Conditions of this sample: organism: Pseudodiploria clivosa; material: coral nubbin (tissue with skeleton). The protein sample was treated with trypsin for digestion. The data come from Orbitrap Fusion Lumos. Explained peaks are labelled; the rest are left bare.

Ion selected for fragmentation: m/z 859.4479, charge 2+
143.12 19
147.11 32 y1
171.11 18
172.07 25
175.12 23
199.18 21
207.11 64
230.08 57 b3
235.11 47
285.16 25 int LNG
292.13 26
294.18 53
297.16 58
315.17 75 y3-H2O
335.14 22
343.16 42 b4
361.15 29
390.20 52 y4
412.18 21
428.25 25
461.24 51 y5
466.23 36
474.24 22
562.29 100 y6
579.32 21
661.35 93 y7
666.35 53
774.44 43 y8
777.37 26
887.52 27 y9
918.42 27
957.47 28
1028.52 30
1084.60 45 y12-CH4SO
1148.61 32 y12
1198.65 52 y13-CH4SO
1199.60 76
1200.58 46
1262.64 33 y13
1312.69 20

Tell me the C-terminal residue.
Lysine (K).

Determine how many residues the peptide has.
Peptide length = 18 residues.

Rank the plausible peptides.
GDGLLNGGM[+15.9949]LIVTAGGEK (almost certain)

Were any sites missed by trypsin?
Zero missed sites.

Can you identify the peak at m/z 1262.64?
You are looking at y13 at m/z 1262.64, which corresponds to the last 13 residues (NGGMLIVTAGGEK), charge 1+.